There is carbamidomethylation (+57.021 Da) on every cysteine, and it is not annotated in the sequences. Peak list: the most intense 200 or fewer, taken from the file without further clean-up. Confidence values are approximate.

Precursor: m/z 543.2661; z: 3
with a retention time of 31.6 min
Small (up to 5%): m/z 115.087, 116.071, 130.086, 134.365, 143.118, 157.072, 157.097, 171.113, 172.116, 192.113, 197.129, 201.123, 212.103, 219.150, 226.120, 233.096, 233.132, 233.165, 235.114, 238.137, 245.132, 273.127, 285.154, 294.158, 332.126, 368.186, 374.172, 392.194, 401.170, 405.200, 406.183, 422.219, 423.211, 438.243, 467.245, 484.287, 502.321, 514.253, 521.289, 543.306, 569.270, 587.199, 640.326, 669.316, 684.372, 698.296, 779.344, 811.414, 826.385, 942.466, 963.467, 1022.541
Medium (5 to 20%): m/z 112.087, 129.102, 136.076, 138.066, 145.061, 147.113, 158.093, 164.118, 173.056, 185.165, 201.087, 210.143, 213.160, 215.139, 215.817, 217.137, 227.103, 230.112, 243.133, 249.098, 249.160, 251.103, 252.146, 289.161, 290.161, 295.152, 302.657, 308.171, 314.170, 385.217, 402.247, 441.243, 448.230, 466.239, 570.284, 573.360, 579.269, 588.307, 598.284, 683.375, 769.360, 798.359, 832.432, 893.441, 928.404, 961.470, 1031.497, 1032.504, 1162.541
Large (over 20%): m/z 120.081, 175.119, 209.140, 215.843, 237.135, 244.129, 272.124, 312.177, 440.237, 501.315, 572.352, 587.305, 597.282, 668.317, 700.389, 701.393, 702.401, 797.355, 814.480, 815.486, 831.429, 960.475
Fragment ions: 175.119 -> y1 | 312.177 -> y2 | 440.237 -> y3 | 587.305 -> y4 | 294.158 -> y4(2+) | 700.389 -> y5 | 831.429 -> y6 | 960.475 -> y7 | 1031.497 -> y8 | 1162.541 -> y9 | 237.135 -> b2 | 308.171 -> b3 | 466.239 -> b5 | 597.282 -> b6 | 668.317 -> b7 | 797.355 -> b8 | 928.404 -> b9 | 158.093 -> y1-17 | 295.152 -> y2-17 | 423.211 -> y3-17 | 570.284 -> y4-17 | 942.466 -> y7-18 | 290.161 -> b3-18 | 448.230 -> b5-18 | 579.269 -> b6-18 | 779.344 -> b8-18 | 209.140 -> a2 | 438.243 -> a5 | 640.326 -> a7 | 769.360 -> a8 | 143.118 -> int. VA-28 | 171.113 -> int. VA | 201.087 -> int. AE | 212.103 -> int. AGT-18 | 217.137 -> int. ML-28 | 230.112 -> int. AGT | 233.096 -> int. TM | 245.132 -> int. ML | 332.126 -> int. MAE | 374.172 -> int. EML | 112.087 -> imm R-17 | 120.081 -> imm F | 210.143 -> a2 M+1 | 238.137 -> b2 M+1 | 441.243 -> y3 M+1 | 467.245 -> b5 M+1 | 588.307 -> y4 M+1 | 598.284 -> b6 M+1 | 669.316 -> b7 M+1 | 798.359 -> b8 M+1 | 832.432 -> y6 M+1 | 961.470 -> y7 M+1 | 1032.504 -> y8 M+1
Interpretation: HVAGTMAEMLFQHR (0.99)
Modified residues: none
Calculated monoisotopic mass: 1626.7759 Da
Share of listed intensity explained: 50%
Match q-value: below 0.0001
Protein match: Innexin (inx, A0A068Y4N3)
Residues: 165-178

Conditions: Taxonomy: Echinococcus multilocularis. Recorded for this sample: material: metacestode vesicle tissue; method: nanoLC C18, Q Exactive, data-dependent label-free. The proteins had been digested by trypsin. Fragmentation type: HCD.